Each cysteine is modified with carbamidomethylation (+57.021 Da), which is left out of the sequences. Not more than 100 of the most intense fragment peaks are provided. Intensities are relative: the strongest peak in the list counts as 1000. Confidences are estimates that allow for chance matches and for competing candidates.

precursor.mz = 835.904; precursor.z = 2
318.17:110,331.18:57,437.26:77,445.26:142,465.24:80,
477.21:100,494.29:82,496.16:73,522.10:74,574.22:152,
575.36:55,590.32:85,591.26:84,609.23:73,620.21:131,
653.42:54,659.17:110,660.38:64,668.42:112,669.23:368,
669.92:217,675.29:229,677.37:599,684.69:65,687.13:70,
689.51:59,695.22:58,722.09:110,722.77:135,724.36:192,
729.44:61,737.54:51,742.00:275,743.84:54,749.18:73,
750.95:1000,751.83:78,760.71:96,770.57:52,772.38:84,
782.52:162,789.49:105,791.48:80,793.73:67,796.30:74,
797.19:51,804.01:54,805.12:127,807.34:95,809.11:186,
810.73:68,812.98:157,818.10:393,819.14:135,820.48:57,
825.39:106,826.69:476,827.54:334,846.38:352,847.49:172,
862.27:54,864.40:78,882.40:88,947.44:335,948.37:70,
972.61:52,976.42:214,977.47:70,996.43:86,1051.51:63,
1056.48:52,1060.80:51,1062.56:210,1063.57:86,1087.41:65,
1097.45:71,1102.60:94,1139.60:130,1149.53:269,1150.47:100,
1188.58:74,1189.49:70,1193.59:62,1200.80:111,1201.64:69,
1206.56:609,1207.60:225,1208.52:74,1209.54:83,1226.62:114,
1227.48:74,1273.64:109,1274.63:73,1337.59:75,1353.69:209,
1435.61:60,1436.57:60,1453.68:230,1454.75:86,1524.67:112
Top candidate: GIFFGSDTGNTENIAK (almost certain)
Modifications: none
Bond coverage: 14 of 15
From protein: Flavodoxin 1 (fldA, P61951)
Protein's organism: Escherichia coli
Observed mass: 1669.793 Da
Stretches of unproven order: G1-I2
Marked peaks:
318.17,b(3)
331.18,y(3)
437.26,a(4)
445.26,y(4)
465.24,b(4)
494.29,a(5)
574.22,y(5)
609.23,b(6)
668.42,y(13)-H2O^2+
675.29,y(6)
677.37,y(13)^2+
724.36,b(7)
742.00,y(14)-H2O^2+
750.95,y(14)^2+
772.38,y(7)-NH3
789.49,y(7)
807.34,b(8)-H2O or y(15)^2+
825.39,b(8)
826.69,parent-H2O^2+
846.38,y(8)
847.49,y(8) isotope
864.40,b(9)-H2O
882.40,b(9)
947.44,y(9)
948.37,y(9) isotope
996.43,b(10)
1062.56,y(10)
1063.57,y(10) isotope
1097.45,b(11)
1149.53,y(11)
1150.47,y(11) isotope
1188.58,y(12)-H2O
1206.56,y(12)
1207.60,y(12) isotope
1209.54,b(12)-NH3
1226.62,b(12)
1227.48,b(12) isotope
1353.69,y(13)
1435.61,b(14)-H2O
1453.68,b(14)
1454.75,b(14) isotope
1524.67,b(15)

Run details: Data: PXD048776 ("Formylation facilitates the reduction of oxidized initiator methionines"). Sample organism: Escherichia coli. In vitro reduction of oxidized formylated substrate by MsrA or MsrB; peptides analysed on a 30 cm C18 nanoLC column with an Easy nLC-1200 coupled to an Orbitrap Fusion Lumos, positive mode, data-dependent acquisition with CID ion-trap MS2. Conditions of this sample: method: C18 nanoLC, Orbitrap Fusion Lumos, positive mode, DDA CID. Proteins were subjected to digestion with trypsin. Fragmentation | CID. Expect fragment mass errors of up to 0.5 m/z.